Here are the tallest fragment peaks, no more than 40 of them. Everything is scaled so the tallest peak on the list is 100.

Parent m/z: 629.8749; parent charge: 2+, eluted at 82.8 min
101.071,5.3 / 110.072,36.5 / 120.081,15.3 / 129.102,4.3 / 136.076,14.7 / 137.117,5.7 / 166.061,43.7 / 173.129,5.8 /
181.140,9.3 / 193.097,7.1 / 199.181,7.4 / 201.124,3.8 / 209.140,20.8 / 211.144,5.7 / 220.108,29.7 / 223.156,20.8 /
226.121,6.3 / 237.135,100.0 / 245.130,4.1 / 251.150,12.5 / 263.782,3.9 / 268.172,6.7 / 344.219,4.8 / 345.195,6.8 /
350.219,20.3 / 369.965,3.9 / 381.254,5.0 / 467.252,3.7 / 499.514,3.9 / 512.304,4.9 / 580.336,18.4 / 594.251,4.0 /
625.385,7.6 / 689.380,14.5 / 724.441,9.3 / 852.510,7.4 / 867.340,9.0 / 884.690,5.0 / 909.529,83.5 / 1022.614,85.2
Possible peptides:
- VHIGQVIMSIR(+6) | 99%
Elemental formula: C49[13C]6H97N17O14S; Calculated mass: 1257.7323 Da; Precursor error: +2.3 ppm; Explained intensity: 67%; Backbone bonds with an ion: 7 of 10; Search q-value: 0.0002; Measured neutral mass: 1257.735 Da; Order taken from the database: Q5-V6, I7-M8, S9-I10
Identified fragments: b(2) = 237.135; y(9) = 1022.614; y(8) = 909.529; Imm-H = 110.072; int. HI-CO = 223.156; a(2) = 209.140; b(3) = 350.219; y(10)++ = 580.336; int. HI = 251.150; y(1) = 181.140; y(5) = 625.385; y(7) = 852.510; int. SI-CO = 173.129; Imm-Q = 101.071; y(3) = 381.254; int. IM = 245.130; int. SI = 201.124

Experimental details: The sample derives from Homo sapiens. Protein cleavage by trypsin. Acquired on Q Exactive with HCD.